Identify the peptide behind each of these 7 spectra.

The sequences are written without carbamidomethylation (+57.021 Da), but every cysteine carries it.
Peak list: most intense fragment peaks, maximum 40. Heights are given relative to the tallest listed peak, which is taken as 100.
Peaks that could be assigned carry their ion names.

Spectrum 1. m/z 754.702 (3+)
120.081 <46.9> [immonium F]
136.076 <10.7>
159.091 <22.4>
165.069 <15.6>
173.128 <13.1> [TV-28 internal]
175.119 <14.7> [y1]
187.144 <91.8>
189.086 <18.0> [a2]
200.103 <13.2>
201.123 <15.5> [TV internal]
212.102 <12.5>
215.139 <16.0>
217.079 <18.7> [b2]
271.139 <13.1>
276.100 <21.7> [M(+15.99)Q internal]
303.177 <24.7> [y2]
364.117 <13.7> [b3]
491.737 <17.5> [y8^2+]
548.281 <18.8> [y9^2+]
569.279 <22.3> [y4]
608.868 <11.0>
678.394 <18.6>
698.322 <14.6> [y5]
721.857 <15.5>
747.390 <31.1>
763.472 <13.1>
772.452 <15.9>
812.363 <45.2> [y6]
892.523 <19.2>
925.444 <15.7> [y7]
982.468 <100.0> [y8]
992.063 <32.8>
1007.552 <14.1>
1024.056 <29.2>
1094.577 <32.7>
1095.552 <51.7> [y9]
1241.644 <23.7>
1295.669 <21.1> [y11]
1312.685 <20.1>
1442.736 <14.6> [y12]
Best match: SEM(+15.99)QQTVFSILGINEHEQR (99%)
PTMs: oxidation on M3
Formula: C95H152N28O34S
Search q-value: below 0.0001
Precursor neutral mass: 2261.084 Da

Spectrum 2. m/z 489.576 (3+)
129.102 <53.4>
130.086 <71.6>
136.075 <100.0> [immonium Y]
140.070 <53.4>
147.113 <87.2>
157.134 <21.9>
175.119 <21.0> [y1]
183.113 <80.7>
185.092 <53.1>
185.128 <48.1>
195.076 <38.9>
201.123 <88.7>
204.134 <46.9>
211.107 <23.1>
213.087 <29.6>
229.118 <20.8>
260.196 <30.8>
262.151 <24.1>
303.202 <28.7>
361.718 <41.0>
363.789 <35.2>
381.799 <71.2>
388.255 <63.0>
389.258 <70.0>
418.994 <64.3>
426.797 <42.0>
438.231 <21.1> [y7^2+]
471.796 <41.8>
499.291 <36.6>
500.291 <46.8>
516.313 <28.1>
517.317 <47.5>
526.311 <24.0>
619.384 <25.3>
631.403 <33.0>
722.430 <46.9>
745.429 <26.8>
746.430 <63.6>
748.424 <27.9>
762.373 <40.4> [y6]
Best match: EAYEVLTDDQKR (90%)
PTMs: none
Formula: C62H99N17O24
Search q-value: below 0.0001
Precursor neutral mass: 1465.706 Da

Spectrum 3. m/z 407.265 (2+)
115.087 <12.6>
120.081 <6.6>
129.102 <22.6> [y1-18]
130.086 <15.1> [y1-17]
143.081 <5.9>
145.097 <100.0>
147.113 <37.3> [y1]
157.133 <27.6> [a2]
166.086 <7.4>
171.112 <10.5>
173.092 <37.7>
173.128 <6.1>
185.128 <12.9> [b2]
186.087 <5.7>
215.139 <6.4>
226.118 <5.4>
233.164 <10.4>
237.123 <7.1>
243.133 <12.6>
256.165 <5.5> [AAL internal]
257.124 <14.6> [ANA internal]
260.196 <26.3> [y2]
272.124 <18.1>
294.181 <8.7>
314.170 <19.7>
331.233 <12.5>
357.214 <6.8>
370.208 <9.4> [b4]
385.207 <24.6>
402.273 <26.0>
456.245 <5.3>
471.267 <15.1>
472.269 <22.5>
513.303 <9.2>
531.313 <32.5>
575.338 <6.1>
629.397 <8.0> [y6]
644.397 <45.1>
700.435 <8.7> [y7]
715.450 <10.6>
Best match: LANAALIK (98%)
PTMs: none
Formula: C37H68N10O10
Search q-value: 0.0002
Precursor neutral mass: 812.515 Da

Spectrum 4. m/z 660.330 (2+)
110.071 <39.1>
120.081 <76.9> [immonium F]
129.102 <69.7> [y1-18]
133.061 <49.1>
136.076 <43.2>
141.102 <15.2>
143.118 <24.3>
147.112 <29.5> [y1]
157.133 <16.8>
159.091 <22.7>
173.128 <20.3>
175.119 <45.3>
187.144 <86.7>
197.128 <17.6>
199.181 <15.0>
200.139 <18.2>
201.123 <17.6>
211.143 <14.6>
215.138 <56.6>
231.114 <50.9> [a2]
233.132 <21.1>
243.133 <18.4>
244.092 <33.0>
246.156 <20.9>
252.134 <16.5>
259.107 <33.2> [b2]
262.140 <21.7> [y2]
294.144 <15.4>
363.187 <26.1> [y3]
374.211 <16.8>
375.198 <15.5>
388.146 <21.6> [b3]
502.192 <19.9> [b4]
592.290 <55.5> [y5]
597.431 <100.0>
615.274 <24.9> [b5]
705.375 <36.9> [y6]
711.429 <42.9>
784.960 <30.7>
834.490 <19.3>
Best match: (-17.03)-QFENLLTQTDK (99%)
PTMs: cyclisation to pyroglutamate on the N-terminus
Formula: C58H90N14O21
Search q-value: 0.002
Precursor neutral mass: 1318.645 Da

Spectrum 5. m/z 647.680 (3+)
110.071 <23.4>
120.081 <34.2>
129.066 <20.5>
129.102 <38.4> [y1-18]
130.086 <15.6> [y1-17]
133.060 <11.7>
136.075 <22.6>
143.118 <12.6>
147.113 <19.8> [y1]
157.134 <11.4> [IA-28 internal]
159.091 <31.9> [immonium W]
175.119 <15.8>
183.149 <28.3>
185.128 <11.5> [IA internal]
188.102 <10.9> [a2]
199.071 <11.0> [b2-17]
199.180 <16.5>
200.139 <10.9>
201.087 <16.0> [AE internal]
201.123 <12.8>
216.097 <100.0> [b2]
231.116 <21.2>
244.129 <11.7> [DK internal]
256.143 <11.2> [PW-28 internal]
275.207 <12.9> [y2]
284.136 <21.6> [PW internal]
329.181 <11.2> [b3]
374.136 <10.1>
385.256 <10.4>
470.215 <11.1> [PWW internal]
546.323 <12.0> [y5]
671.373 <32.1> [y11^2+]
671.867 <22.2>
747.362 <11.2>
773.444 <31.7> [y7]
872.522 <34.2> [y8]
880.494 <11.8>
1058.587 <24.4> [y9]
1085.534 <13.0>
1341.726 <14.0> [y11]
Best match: TNIAEAPWWVVQGVDKK (99%)
PTMs: none
Formula: C90H137N23O25
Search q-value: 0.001
Precursor neutral mass: 1940.018 Da

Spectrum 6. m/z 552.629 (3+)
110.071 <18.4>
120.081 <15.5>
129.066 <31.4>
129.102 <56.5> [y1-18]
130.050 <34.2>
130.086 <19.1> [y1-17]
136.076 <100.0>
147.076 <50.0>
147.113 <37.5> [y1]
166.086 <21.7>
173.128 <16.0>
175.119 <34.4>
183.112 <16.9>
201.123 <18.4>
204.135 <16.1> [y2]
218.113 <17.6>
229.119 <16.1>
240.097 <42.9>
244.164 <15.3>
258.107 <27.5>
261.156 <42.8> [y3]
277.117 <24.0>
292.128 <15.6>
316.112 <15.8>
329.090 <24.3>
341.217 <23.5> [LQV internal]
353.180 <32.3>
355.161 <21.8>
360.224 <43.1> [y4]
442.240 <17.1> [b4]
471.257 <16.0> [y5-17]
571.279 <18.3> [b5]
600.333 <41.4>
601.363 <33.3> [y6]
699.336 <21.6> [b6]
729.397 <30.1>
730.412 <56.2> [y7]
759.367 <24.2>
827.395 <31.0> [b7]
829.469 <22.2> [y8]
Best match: KGQQEQQVELQVGGK (99%)
PTMs: none
Formula: C69H118N22O25
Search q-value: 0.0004
Precursor neutral mass: 1654.865 Da

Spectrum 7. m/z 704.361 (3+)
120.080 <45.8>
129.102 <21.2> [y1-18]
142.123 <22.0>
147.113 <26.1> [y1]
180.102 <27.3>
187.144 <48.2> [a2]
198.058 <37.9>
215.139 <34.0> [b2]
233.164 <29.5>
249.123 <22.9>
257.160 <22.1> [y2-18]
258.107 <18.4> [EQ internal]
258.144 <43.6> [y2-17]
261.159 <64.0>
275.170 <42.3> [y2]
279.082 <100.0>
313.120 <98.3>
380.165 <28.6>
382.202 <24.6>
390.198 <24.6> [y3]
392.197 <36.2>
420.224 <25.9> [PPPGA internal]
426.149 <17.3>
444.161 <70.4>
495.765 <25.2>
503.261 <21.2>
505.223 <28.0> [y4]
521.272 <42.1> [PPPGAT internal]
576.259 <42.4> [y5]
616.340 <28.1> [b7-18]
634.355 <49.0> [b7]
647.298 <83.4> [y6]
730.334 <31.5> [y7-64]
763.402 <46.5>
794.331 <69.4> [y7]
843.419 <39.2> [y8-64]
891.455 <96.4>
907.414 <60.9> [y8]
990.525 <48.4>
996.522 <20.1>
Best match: LTPPPGATIEQVLM(+15.99)AADDQK (99%)
PTMs: oxidation on M14
Formula: C91H151N23O32S
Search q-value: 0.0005
Precursor neutral mass: 2110.061 Da

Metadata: Proteins were proteolysed with trypsin. Acquired on Q Exactive with HCD.